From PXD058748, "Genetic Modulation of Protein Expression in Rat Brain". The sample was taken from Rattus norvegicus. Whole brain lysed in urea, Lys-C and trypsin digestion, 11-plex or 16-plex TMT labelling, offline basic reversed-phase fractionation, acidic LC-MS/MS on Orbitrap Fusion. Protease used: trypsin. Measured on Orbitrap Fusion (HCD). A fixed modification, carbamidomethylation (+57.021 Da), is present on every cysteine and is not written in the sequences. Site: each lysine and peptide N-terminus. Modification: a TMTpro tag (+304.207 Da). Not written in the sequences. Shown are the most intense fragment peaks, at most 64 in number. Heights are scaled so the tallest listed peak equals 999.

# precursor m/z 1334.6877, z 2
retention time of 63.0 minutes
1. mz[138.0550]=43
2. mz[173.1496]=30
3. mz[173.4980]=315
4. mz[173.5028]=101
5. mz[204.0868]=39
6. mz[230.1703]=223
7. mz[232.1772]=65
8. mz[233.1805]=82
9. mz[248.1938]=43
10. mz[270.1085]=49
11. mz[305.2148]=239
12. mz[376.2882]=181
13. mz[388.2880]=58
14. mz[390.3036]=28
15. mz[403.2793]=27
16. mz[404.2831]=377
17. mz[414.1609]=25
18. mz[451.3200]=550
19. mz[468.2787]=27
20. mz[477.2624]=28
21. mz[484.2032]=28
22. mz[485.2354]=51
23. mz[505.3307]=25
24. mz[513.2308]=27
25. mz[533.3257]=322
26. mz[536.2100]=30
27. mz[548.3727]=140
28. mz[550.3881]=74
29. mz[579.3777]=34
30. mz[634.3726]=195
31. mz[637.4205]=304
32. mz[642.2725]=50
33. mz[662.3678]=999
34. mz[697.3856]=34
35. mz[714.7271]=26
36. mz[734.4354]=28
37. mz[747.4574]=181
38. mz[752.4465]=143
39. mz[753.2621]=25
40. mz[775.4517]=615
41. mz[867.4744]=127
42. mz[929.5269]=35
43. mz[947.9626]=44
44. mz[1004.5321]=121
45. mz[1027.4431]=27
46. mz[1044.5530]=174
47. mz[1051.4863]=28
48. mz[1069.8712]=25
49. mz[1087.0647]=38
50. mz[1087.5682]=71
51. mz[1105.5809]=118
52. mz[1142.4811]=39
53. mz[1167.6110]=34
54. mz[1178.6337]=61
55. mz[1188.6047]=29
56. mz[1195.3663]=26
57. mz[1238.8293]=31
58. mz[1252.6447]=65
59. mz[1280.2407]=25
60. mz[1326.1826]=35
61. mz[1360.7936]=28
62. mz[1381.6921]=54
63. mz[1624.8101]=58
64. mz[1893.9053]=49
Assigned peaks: 451.3200 -> y1 +K | 550.3881 -> y2 +V | 637.4205 -> y3 +S | 752.4465 -> y4 +D | 867.4744 -> y5 +D | 1004.5321 -> y6 +H | 1105.5809 -> y7 +T | 1252.6447 -> y8 +F | 1381.6921 -> y9 +E | 1624.8101 -> y12 +SGV | 1893.9053 -> y15 +PGD | 404.2831 -> b1 +V | 533.3257 -> b2 +E | 662.3678 -> b3 +E | 775.4517 -> b4 +L | 929.5269 -> b6 +PG | 1044.5530 -> b7 +D | 1188.6047 -> b9 +SG | 734.4354 -> y4-18 | 1087.5682 -> y7-18 | 376.2882 -> a1 | 505.3307 -> a2 | 634.3726 -> a3 | 747.4574 -> a4 | 270.1085 -> int PGD | 414.1609 -> int PGDSG | 513.2308 -> int PGDSGV | 305.2148 -> cleaved tag
Ranked matches:
  VEELPGDSGVEFTHDDSVK [confident, 99%]
Modifications: only the fixed ones; Molecular formula: C104[13C]14H184N24[15N]4O41; Calculated monoisotopic mass: 2667.3525 Da; Error: +3.1 ppm; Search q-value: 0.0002; Stretches of unproven order: P5-G6, S8-G9